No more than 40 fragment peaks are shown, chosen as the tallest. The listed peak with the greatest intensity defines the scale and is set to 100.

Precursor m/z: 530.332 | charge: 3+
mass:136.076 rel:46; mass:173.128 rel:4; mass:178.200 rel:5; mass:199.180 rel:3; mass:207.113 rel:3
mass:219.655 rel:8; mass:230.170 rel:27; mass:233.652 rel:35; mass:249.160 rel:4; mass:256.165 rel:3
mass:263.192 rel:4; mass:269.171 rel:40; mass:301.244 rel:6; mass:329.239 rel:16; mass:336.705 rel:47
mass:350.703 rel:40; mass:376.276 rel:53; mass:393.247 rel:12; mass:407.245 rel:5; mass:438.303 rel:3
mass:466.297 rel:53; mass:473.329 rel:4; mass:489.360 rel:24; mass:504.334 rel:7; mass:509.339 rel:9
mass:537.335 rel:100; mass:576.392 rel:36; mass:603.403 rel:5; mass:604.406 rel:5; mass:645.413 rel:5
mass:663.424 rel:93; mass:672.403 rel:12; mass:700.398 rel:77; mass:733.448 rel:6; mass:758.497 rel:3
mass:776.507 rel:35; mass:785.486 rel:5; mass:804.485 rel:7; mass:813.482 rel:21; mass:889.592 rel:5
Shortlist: {"(tmt)-VHAYIISSLK(tmt)": 0.99}
Mods: a TMT 6/10/11-plex tag on the N-terminus and a TMT 6/10/11-plex tag on K10
Molecular formula: C69[13C]8H127N15[15N]2O18
Monoisotopic mass: 1587.9754 Da
Intensity explained: 85%
Neutral mass: 1587.974 Da
Order taken from the database: none
Peak annotations: 136.076: imm Y | 230.170: cleaved tag | 233.652: b(2)++ | 269.171: b(3)++ | 301.244: a(1)+ | 329.239: b(1)+ | 350.703: b(4)++ | 376.276: y(1)+ | 407.245: b(5)++ | 438.303: a(2)+ | 466.297: b(2)+ | 489.360: y(2)+ | 509.339: a(3)+ | 537.335: b(3)+ | 576.392: y(3)+ | 645.413: y(4)-H2O+ | 663.424: y(4)+ | 672.403: a(4)+ | 700.398: b(4)+ | 758.497: y(5)-H2O+ | 776.507: y(5)+ | 785.486: a(5)+ | 813.482: b(5)+ | 889.592: y(6)+

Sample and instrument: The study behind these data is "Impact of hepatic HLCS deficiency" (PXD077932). The sample was sourced from Mus musculus. Experimental condition: run type: fraction series; material: liver; genotype: Hlcs floxed; time: 24 h fasted; tmt mix: eGFP-injected control and iCre-injected Hlcs liver knockout; fraction: 24. Protease used: trypsin. Precursors were fragmented using HCD; instrument: Orbitrap Fusion Lumos.